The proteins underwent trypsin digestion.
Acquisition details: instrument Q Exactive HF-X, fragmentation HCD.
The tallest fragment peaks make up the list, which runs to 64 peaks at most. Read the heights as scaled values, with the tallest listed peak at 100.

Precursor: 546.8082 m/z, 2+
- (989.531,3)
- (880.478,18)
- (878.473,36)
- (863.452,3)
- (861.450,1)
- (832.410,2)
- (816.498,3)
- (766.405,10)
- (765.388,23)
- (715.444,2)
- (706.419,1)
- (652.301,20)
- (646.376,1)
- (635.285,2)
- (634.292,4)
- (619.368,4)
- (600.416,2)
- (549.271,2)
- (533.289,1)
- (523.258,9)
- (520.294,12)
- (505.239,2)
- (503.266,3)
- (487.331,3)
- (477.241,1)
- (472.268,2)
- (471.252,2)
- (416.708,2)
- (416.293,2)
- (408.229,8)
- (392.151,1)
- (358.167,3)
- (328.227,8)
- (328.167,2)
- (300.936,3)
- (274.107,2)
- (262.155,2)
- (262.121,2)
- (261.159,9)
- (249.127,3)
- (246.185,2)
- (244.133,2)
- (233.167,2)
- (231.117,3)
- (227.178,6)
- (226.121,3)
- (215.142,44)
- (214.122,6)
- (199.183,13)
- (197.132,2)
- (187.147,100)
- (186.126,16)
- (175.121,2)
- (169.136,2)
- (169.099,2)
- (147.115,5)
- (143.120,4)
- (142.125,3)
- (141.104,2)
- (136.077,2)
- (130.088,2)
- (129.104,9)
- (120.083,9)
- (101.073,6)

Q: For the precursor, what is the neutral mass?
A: Multiplying (m/z − 1.00728) by 2 gives a neutral mass of 1091.602 Da.

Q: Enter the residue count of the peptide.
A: It has 9 residues.

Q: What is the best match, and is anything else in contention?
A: TLLIEDFNK - very strong

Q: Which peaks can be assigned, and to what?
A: 147.12 is y1 | 261.16 is y2 | 408.23 is y3 | 523.26 is y4 | 652.30 is y5 | 765.39 is y6 | 878.47 is y7 | 215.14 is b2 | 328.23 is b3 | 129.10 is y1-H2O | 130.09 is y1-NH3 | 244.13 is y2-NH3 | 634.29 is y5-H2O | 861.45 is y7-NH3 | 197.13 is b2-H2O | 187.15 is a2 | 199.18 is internal-LL-CO | 227.18 is internal-LL | 262.12 is internal-FN | 358.17 is internal-IED | 392.15 is internal-EDF | 471.25 is internal-LIED | 505.24 is internal-IEDF | 120.08 is imm. F